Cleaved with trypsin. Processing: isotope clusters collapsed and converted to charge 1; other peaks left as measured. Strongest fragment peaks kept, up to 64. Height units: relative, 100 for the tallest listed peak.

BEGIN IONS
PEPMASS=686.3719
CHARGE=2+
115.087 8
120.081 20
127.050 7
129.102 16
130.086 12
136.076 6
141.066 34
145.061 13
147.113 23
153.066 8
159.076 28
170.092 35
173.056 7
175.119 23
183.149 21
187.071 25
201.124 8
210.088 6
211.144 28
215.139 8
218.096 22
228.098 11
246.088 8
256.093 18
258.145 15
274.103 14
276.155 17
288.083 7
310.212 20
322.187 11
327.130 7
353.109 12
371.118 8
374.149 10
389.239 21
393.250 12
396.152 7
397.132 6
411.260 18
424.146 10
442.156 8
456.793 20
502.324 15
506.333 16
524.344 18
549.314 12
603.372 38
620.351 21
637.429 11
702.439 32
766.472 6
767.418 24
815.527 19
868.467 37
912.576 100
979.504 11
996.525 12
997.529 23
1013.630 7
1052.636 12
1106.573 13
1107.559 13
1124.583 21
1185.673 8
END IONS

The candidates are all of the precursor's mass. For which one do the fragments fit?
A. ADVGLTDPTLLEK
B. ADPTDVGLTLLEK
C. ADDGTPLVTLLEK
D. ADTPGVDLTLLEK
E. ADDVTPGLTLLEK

C, that is, ADDGTPLVTLLEK. How many b and y ions does each candidate match? 7 for A, 7 for B, 12 for C, 7 for D and 7 for E.

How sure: near certain, 99%
Annotation: y_8 at 912.576; y_5 at 603.372; y_6 at 702.439; a_2 at 159.076; b_2 at 187.071; y_1 at 147.113; y_3 at 389.239; y_8++ at 456.793; int(PLV) at 310.212; y_7 at 815.527; int(TPLV) at 411.260; int(PLVTL) at 524.344; y_2 at 276.155; y_1-H2O at 129.102; y_4 at 502.324; y_2-H2O at 258.145; a_3 at 274.103; y_1-NH3 at 130.086; y_10-H2O at 1052.636; int(PLVTLL) at 637.429; y_11 at 1185.673; b_5-H2O at 442.156; y_9 at 1013.630; int(DDG) at 288.083